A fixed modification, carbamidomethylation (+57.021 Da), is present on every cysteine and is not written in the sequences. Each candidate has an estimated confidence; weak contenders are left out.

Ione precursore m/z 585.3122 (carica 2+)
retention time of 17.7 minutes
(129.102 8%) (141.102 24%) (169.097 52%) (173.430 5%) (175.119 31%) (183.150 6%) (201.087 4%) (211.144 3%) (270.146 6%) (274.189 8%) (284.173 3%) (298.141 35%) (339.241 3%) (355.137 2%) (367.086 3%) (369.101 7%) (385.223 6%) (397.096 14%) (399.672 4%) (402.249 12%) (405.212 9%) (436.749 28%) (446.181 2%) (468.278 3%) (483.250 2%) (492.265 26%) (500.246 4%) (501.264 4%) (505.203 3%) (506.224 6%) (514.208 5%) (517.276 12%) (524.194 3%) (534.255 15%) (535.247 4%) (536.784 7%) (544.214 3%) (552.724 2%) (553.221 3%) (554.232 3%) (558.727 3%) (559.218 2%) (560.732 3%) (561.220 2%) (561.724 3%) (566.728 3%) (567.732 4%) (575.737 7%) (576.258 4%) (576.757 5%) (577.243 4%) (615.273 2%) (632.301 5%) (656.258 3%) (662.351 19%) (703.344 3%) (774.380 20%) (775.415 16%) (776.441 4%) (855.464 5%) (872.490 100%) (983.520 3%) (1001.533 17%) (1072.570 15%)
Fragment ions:
141.10,a2
169.10,b2
175.12,y1
183.15,internal PL-CO
201.09,internal AE
211.14,internal PL
270.15,a3
298.14,b3
339.24,internal PLK
405.21,y3
436.75,y7^2
492.27,y8-H2O^2
501.26,y8^2
534.26,y4
536.78,y9^2
662.35,y5
855.46,y7-NH3
872.49,y7
983.52,y8-H2O
1001.53,y8
1072.57,y9
Best hit: PAEPLKETER (0.99)
Mods: none
Molecular formula: C50H84N14O18
Precursor mass error: +0.9 ppm
Cleavages seen: 7 of 9
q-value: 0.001
Protein: Cell division protein FtsZ (ftsZ, D5RBA6)
Neutral mass: 1168.610 Da

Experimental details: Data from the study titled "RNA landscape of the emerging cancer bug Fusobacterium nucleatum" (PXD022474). Species of origin: Fusobacterium nucleatum subsp. nucleatum ATCC 23726. Proteins alkylated, acetone precipitated and trypsin digested; peptides desalted and analysed by nano LC-MS/MS on an Orbitrap Fusion with PicoView ion source. Recorded for this sample: strain: ATCC 23726. Enzyme used for proteolysis: trypsin. The peptide ions were fragmented by HCD; the mass spectrometer was Orbitrap Fusion.